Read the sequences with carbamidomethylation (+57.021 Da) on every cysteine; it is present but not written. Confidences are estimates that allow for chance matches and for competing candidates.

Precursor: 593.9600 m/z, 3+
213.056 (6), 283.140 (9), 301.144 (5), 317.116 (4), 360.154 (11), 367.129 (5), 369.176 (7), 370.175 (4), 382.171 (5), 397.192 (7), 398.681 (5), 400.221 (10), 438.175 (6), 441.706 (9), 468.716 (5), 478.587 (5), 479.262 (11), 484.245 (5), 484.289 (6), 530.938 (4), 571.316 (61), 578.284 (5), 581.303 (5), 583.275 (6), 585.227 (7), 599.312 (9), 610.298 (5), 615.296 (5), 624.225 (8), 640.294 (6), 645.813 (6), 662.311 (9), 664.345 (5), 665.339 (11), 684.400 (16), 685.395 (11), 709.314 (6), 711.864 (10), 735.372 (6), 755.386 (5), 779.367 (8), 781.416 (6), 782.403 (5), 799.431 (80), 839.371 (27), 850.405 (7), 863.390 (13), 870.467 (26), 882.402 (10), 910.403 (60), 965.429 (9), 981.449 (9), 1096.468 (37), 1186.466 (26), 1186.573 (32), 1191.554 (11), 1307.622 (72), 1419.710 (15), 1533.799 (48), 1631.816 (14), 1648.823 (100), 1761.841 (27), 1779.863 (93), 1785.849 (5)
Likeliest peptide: MDIIHDNAADLS[Dehydrated]ALNGK, probability 45%; none of these, probability 55%
Annotated peaks:
571.316 → y6
684.400 → y7
799.431 → y8
400.221 → y8++
870.467 → y9
1307.622 → y13
1533.799 → y15
1648.823 → y16
360.154 → b3
610.298 → b5
839.371 → b7
910.403 → b8
981.449 → b9
1096.468 → b10
781.416 → y8-H2O
782.403 → y8-NH3
645.813 → y13-NH3++
1631.816 → y16-NH3
1191.554 → b11-H2O
1779.863 → prec
369.176 → internal-ADLS[Dehydrated]
479.262 → internal-DIIH

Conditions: Taxon: Akkermansia muciniphila ATCC BAA-835. The proteins had been digested by trypsin. Analysis was carried out on timsTOF Pro.